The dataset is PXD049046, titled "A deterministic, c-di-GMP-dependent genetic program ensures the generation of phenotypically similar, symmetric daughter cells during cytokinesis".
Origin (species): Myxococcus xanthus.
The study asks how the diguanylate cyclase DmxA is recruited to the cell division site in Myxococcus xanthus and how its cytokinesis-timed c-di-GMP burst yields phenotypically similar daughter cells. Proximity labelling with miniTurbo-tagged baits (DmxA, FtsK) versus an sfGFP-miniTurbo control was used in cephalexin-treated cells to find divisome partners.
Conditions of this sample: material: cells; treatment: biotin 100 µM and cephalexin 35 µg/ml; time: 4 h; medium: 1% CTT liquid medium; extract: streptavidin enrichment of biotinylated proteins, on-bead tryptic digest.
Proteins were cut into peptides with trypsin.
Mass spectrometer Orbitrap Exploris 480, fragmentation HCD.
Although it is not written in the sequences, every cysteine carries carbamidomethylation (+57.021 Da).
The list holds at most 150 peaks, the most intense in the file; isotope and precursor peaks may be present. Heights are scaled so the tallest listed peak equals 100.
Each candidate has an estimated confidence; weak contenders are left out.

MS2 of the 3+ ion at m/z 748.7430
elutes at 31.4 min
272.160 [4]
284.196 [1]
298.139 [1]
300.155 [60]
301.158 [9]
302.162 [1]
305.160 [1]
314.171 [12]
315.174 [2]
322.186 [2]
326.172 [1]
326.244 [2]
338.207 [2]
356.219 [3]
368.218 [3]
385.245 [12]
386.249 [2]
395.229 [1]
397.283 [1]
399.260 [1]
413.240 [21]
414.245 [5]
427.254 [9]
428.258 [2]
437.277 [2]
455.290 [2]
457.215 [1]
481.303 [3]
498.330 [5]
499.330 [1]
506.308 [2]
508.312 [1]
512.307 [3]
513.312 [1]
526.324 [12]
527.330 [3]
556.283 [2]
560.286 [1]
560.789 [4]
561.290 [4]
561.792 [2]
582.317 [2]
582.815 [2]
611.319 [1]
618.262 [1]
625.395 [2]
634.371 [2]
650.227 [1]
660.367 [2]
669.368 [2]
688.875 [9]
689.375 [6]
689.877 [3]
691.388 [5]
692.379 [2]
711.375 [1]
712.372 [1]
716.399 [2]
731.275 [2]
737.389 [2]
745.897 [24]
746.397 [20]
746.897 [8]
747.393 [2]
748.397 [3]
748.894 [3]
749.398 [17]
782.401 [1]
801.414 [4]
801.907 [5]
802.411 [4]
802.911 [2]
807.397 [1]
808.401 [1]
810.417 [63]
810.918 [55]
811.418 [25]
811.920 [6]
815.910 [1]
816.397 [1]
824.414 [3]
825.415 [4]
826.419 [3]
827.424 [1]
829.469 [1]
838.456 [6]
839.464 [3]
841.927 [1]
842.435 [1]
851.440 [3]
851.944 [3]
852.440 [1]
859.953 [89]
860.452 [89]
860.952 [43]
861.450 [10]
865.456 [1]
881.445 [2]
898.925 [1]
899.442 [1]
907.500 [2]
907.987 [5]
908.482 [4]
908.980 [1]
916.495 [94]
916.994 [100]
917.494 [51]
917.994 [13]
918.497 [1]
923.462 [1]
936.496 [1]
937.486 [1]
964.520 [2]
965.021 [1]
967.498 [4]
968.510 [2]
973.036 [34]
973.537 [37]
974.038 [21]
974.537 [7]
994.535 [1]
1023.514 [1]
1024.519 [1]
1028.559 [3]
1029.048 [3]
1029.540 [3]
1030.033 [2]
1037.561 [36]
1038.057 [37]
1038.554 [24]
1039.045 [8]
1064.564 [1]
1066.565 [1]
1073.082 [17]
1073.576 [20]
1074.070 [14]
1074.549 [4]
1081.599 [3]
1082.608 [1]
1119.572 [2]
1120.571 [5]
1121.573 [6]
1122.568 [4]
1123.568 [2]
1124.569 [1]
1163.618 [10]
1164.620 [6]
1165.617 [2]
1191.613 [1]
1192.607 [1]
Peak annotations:
272.160,a3
300.155,b3
301.158,b3+i
302.162,b3+2i
305.160,y2-NH3
314.171,AEI internal
315.174,AEI internal+i
322.186,y2
326.172,PVE internal
326.244,ILV internal
338.207,EIL-H2O internal
356.219,EIL internal
385.245,a4
386.249,a4+i
395.229,b4-H2O
413.240,b4
414.245,b4+i
427.254,AEIL internal
428.258,AEIL internal+i
455.290,EILV internal
457.215,ENGR internal
498.330,a5
499.330,a5+i
506.308,y4
508.312,b5-H2O
526.324,b5
527.330,b5+i
582.317,y10^2
582.815,y10^2+i
625.395,b6
634.371,y5
660.367,y11^2
688.875,y12^2
689.375,y12^2+i
689.877,y12^2+2i
691.388,y6
737.389,y13-NH3^2
745.897,y13^2
746.397,y13^2+i
746.897,y13^2+2i
747.393,y13^2+3i
801.414,y14-H2O^2
801.907,y14-NH3^2
802.411,y14-NH3^2+i
802.911,y14-NH3^2+2i
810.417,y14^2
810.918,y14^2+i
811.418,y14^2+2i
811.920,y14^2+3i
838.456,y7
839.464,y7+i
859.953,y15^2
860.452,y15^2+i
860.952,y15^2+2i
861.450,y15^2+3i
907.987,y16-NH3^2
908.482,y16-NH3^2+i
908.980,y16-NH3^2+2i
916.495,y16^2
916.994,y16^2+i
917.494,y16^2+2i
917.994,y16^2+3i
964.520,y17-NH3^2
965.021,y17-NH3^2+i
967.498,y8
968.510,y8+i
973.036,y17^2
973.537,y17^2+i
974.038,y17^2+2i
974.537,y17^2+3i
1028.559,y18-H2O^2
1029.048,y18-NH3^2
1037.561,y18^2
1038.057,y18^2+i
1038.554,y18^2+2i
1064.564,b10-NH3
1066.565,y9
1073.082,y19^2
1073.576,y19^2+i
1074.070,y19^2+2i
1081.599,b10
1082.608,b10+i
1163.618,y10
1164.620,y10+i
1165.617,y10+2i
Rank 1: VAEILVENGRPVEFGQALFR [99%]
PTMs: none; Formula: C102H162N28O29; Calculated mass: 2243.2063 Da; Mass error: +0.4 ppm; Share of listed intensity explained: 89%; Backbone bonds with an ion: 17 of 19; Stretches of unproven order: A17-L18, F19-R20